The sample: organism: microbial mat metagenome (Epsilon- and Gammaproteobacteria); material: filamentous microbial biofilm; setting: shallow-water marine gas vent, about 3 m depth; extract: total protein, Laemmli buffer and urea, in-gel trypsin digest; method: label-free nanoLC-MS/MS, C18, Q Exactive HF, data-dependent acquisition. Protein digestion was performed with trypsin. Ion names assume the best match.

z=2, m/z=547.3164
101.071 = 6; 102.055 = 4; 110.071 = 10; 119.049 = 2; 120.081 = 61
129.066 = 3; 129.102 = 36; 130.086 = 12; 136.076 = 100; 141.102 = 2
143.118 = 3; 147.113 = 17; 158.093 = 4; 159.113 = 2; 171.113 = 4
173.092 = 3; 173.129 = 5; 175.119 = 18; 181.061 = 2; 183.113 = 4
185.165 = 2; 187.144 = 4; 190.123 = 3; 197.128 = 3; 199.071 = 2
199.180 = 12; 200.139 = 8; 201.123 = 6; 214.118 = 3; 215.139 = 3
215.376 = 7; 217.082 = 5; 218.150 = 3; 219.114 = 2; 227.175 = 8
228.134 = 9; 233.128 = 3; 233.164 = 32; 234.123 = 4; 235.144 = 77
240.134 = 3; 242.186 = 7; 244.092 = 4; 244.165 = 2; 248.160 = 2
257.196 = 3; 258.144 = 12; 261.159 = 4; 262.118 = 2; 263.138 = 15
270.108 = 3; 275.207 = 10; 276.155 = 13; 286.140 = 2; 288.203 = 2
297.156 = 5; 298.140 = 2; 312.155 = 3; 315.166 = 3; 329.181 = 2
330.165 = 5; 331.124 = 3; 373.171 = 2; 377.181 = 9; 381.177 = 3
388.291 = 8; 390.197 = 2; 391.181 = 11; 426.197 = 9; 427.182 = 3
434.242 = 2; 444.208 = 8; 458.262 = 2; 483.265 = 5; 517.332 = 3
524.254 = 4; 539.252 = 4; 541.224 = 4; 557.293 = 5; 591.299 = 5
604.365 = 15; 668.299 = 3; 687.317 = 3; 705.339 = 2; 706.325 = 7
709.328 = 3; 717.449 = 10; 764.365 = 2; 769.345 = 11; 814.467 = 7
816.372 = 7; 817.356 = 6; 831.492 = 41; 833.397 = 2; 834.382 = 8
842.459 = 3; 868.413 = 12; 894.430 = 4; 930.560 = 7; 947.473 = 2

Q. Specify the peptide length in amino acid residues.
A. 9 residues long.

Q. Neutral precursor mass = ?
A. Take the m/z, subtract 1.00728, multiply what remains by 2, and you get 1092.618 Da.

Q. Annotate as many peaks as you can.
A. {"y1 +K": 147.113, "y2 +K": 275.207, "y3 +L": 388.291, "y4 +E": 517.332, "y5 +S": 604.365, "y6 +L": 717.449, "y7 +N": 831.492, "y8 +V": 930.560, "b2 +YV": 263.138, "b3 +N": 377.181, "y1-H2O": 129.102, "y1-NH3": 130.086, "y2-H2O": 257.196, "y7-NH3": 814.467, "a2": 235.144, "internal NLS-H2O": 297.156, "internal LSE-H2O": 312.155, "internal NLS": 315.166, "internal LSE": 330.165, "internal NLSE": 444.208, "internal SELK": 458.262, "Imm-E": 102.055, "Imm-Y": 136.076}

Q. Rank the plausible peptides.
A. YVNLSELKK
Probability: 0.99
Runners-up: -

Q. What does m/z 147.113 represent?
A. The peak at m/z 147.113 is y1: the last residue (K), charge 1+.

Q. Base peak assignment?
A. The ion observed at m/z 136.076 is Imm-Y. It represents the immonium ion of tyrosine.